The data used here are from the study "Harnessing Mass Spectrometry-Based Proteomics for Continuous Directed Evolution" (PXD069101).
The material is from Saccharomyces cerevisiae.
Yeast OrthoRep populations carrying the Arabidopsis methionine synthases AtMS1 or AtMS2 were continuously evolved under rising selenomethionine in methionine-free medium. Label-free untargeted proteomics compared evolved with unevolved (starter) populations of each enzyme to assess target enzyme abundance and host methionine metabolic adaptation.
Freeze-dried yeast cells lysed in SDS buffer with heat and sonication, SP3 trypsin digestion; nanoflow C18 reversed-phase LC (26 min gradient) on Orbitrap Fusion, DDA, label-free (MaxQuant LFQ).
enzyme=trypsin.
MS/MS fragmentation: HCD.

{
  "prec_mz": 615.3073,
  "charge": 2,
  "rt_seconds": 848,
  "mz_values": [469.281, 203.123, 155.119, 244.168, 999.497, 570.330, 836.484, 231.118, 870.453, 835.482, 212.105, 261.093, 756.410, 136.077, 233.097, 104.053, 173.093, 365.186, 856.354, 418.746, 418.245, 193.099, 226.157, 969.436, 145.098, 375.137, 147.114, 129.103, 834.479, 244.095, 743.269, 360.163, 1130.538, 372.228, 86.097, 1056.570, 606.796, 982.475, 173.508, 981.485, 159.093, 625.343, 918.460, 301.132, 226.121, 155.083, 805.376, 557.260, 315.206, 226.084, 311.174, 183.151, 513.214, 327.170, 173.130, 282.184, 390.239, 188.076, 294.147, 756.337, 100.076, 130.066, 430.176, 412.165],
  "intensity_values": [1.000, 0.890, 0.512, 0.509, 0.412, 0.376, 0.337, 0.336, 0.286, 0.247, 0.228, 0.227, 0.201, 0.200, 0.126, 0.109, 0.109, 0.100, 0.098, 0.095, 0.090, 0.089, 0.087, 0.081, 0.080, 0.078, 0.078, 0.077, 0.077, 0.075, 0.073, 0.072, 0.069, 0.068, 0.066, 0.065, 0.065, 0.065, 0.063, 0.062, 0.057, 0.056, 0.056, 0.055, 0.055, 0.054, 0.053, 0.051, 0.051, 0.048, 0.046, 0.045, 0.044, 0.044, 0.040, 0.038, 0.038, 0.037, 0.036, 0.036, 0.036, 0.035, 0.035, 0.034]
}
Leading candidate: VMENWTPGAPK
Estimated confidence: near certain, 99%
Other candidates: -
Modifications: none
Elemental formula: C55H84N14O16S
Calculated monoisotopic mass: 1228.5910 Da
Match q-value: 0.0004
Protein: Aromatic/aminoadipate aminotransferase 1 (ARO8, P53090)
Location: 198-208
Observed mass: 1228.600 Da
Residues the ladder does not order: none
Annotated peaks: 104.053 is immonium M, 129.103 is y(1)-H2O, 147.114 is y(1), 155.083 is internal-PG, 159.093 is immonium W, 203.123 is a(2), 226.084 is internal-EN-H2O, 226.121 is internal-PGA, 226.157 is y(2)-H2O, 231.118 is b(2), 233.097 is internal-ME-CO, 244.095 is internal-EN, 244.168 is y(2), 261.093 is internal-ME, 301.132 is internal-NW, 315.206 is y(3), 327.170 is internal-TPGA, 360.163 is b(3), 372.228 is y(4), 375.137 is internal-MEN, 412.165 is internal-ENW-H2O, 430.176 is internal-ENW, 469.281 is y(5), 557.260 is y(10)-NH3^2, 570.330 is y(6), 606.796 is p-NH3^2, 756.410 is y(7), 870.453 is y(8), 981.485 is y(9)-H2O, 982.475 is y(9)-NH3, 999.497 is y(9), 1130.538 is y(10)